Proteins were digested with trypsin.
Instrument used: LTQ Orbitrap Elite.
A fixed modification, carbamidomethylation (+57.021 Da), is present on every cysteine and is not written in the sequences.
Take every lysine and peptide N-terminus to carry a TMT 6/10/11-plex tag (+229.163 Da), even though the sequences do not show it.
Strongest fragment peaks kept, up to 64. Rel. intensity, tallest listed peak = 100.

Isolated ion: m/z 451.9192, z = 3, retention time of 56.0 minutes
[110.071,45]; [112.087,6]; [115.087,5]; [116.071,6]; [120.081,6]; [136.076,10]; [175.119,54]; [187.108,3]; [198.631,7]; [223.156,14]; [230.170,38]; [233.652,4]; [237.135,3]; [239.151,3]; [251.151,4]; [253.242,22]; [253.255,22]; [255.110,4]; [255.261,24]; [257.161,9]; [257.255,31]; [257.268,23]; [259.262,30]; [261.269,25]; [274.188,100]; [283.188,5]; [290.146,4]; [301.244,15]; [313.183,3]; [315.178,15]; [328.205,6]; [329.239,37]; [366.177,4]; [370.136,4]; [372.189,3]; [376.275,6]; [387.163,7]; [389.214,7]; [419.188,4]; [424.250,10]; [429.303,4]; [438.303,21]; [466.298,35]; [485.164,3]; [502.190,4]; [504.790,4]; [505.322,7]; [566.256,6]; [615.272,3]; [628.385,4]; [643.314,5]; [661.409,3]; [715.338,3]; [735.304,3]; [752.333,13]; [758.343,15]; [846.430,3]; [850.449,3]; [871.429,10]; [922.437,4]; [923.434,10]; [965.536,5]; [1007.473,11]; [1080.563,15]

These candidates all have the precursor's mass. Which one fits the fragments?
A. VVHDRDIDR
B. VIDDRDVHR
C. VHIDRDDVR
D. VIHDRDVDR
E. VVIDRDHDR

Answer: C, VHIDRDDVR. Totals of matched b and y ions: 4 for A, 2 for B, 8 for C, 5 for D and 3 for E.

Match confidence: almost certain
Fragment assignments:
m/z 110.071: imm H
m/z 112.087: imm R-NH3
m/z 175.119: y1
m/z 223.156: int. HI-CO
m/z 230.170: tag ion
m/z 233.652: b2++
m/z 251.151: int. HI
m/z 257.161: y2-NH3
m/z 274.188: y2
m/z 301.244: a1
m/z 329.239: b1
m/z 366.177: int. HID
m/z 372.189: y3-NH3
m/z 387.163: int. DRD
m/z 389.214: y3
m/z 438.303: a2
m/z 466.298: b2
m/z 502.190: int. DRDD
m/z 643.314: y5-NH3
m/z 758.343: y6-NH3
m/z 871.429: y7-NH3
m/z 965.536: b6
m/z 1080.563: b7